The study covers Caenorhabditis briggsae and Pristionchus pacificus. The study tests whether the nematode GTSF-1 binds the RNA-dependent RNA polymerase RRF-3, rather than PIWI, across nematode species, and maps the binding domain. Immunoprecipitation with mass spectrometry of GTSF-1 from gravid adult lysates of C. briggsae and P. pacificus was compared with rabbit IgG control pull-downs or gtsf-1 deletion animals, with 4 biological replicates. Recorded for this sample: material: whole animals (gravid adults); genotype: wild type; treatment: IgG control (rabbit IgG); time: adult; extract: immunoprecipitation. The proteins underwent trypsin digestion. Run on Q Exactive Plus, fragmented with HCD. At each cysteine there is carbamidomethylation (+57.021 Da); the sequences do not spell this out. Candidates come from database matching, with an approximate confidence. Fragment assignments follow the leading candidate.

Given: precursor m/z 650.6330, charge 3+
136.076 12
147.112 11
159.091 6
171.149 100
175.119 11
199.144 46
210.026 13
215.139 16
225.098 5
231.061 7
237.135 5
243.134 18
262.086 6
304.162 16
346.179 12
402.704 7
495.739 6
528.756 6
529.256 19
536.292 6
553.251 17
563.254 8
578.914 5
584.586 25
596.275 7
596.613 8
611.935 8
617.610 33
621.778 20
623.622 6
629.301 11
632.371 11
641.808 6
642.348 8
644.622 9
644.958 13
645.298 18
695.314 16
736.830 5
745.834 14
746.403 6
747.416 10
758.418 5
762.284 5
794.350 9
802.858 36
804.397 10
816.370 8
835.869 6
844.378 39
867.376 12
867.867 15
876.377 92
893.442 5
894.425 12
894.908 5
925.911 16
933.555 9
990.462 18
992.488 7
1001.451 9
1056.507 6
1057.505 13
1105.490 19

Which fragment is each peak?
175.119 is y1 +R, 304.162 is y2 +E, 804.397 is y6, 402.704 is y6 2+, 990.462 is y8 +GE, 495.739 is y8 2+, 1105.490 is y9 +N(+0.98), 553.251 is y9 2+, 621.778 is y10 2+ +H, 695.314 is y11 2+ +F, 745.834 is y12 2+ +T, 802.858 is y13 2+ +N, 876.377 is y14 2+ +M(+15.99), 584.586 is y14 3+, 925.911 is y15 2+ +V, 617.610 is y15 3+, 199.144 is b2 +VV, 346.179 is b3 +M(+15.99), 736.830 is y12-H2O 2+, 794.350 is y13-NH3 2+, 844.378 is y14-CH4SO 2+, 867.376 is y14-H2O 2+, 867.867 is y14-NH3 2+, 171.149 is a2, 629.301 is parent-CH4SO 3+, 644.622 is parent-H2O 3+, 644.958 is parent-NH3 3+, 262.086 is int(M(+15.99)N), 159.091 is immonium W, 645.298 is parent-NH3 3+ 13C

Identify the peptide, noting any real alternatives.
VVM(+15.99)NTFHN(+0.98)GEWGKEER
Conf.: very strong, 99%